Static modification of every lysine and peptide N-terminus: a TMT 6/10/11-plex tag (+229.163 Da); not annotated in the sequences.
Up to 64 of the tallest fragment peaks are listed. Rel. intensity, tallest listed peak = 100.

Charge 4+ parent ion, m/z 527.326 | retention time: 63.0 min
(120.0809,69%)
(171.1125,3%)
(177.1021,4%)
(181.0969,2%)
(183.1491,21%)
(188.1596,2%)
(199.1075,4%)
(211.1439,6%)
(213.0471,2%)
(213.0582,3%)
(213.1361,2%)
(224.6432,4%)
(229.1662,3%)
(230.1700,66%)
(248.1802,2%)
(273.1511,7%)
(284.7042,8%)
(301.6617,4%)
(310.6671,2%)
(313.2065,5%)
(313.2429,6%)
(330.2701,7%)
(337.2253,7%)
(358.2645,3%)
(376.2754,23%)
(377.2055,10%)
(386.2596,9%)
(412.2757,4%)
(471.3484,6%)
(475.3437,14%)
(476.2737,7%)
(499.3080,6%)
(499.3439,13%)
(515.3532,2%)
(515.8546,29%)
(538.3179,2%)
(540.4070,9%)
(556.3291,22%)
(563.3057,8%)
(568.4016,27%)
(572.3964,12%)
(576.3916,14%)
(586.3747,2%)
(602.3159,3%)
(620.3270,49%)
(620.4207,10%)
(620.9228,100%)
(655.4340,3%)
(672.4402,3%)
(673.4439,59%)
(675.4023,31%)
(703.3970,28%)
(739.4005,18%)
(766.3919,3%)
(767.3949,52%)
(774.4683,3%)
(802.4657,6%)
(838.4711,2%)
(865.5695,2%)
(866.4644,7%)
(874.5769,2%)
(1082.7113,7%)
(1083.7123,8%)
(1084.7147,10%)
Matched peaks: [(376.28, "y1 +K"), (475.34, "y2 +V"), (576.39, "y3 +T"), (673.44, "y4 +P"), (337.23, "y4^2+"), (515.85, "y5^2+ +K"), (572.40, "y6^2+ +L"), (620.92, "y7^2+ +P"), (377.21, "b1 +M[+15.9949]"), (476.27, "b2 +V"), (563.31, "b3 +S"), (620.33, "b4 +G"), (767.39, "b5 +F"), (866.46, "b6 +V"), (358.26, "y1-18"), (655.43, "y4-18"), (412.28, "b2-64"), (499.31, "b3-64"), (556.33, "b4-64"), (602.32, "b4-18"), (703.40, "b5-64"), (802.47, "b6-64"), (739.40, "a5"), (838.47, "a6"), (171.11, "internal PT-28"), (181.10, "internal PT-18"), (183.15, "internal PL-28"), (199.11, "internal PT"), (211.14, "internal PL"), (471.35, "internal LK"), (568.40, "internal PLK"), (865.57, "internal PLKPTV"), (120.08, "Imm-F"), (230.17, "whole tag")]
Suggested sequence: M[+15.9949]VSGFVPLKPTVK
Posterior probability: 0.99
Elemental formula: C90[13C]12H171N18[15N]3O23S
Theoretical neutral mass: 2105.2891 Da
Explained intensity: 80%
Bond coverage: 12 of 12
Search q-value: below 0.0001
Order taken from the database: none

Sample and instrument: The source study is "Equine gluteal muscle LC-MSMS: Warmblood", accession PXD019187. The sample material stems from Equus caballus. Conditions of this sample: strain: Warmblood; material: gluteus medius muscle; mixed groups: myofibrillar myopathy and control horses in one TMT10 set; extract: RIPA buffer protein extract, tryptic peptides. Protease used: trypsin. Mass spectrometer: Q Exactive HF.